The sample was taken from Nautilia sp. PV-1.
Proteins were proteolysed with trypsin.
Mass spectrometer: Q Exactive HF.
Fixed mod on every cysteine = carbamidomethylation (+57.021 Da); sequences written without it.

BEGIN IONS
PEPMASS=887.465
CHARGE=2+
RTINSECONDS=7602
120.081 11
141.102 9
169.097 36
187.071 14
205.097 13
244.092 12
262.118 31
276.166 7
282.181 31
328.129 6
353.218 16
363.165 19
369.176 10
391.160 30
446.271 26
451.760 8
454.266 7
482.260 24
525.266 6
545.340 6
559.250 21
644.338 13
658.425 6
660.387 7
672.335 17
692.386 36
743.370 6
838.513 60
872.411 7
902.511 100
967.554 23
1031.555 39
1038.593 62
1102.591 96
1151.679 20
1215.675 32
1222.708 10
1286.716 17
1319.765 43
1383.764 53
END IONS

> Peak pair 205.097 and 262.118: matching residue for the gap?
With a residue mass of 57.021, glycine (G) matches the gap of 57.021.

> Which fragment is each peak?
902.511 [y8] | 1102.591 [y10] | 1038.593 [y10-64] | 838.513 [y8-64] | 1383.764 [y13] | 1319.765 [y13-64] | 1031.555 [y9] | 692.386 [y13(2+)] | 169.097 [PA internal] | 1215.675 [y11] | 262.118 [b3] | 282.181 [PAI internal] | 391.160 [b4] | 446.271 [y4] | 482.260 [PAIAE internal] | 967.554 [y9-64] | 559.250 [b6] | 1151.679 [y11-64] | 363.165 [a4] | 672.335 [b7] | 1286.716 [y12] | 353.218 [PAIA internal] | 187.071 [GE internal] | 205.097 [b2] | 644.338 [a7] | 244.092 [GGE internal] | 120.081 [Imm-F] | 1222.708 [y12-64] | 141.102 [PA-28 internal] | 451.760 [y8(2+)] | 276.166 [y2] | 872.411 [b9] | 660.387 [y13-64(2+)] | 743.370 [b8] | 658.425 [y6] | 545.340 [y5]

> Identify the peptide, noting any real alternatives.
FGGEPAIAEPM[Oxidation]LVGITR, probability 99%

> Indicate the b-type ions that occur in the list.
b2, b3, b4, b6, b7, b8 and b9.

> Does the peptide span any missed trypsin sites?
No missed cleavages.

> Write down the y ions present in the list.
y2, y4, y5, y6, y8, y9, y10, y11, y12 and y13.